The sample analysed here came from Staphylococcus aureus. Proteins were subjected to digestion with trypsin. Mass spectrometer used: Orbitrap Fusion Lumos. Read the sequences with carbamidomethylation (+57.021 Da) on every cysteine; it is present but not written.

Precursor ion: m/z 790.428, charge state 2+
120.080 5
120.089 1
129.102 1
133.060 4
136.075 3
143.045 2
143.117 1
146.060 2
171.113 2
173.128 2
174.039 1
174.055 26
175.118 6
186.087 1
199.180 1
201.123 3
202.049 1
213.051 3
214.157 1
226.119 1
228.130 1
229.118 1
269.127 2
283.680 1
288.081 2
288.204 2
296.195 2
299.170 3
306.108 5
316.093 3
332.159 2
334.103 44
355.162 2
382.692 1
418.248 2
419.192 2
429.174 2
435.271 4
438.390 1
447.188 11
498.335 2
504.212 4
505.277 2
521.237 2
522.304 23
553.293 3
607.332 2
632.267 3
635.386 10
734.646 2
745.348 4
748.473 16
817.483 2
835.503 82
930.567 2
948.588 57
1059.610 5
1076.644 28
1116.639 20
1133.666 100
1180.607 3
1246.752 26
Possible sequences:
- DW[+31.9898]LGQISLISFLR (0.90)
Modifications: dioxidation on W2
Monoisotopic mass: 1578.8406 Da
Explained intensity: 85%
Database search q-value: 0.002
Order taken from the database: D1-W2
Explained peaks:
  120.080 F immonium
  143.117 LG-CO internal
  171.113 LG internal
  173.128 IS-CO internal
  175.118 y1
  186.087 GQ internal
  201.123 IS internal
  288.204 y2
  299.170 LGQ internal
  306.108 a2
  316.093 b2-H2O
  332.159 W[+31.9898]L internal
  334.103 b2
  419.192 a3
  429.174 b3-H2O
  435.271 y3
  447.188 b3
  504.212 b4
  505.277 y4-NH3
  522.304 y4
  632.267 b5
  635.386 y5
  745.348 b6
  748.473 y6
  835.503 y7
  948.588 y8
  1059.610 y9-NH3
  1076.644 y9
  1116.639 y10-NH3
  1133.666 y10
  1246.752 y11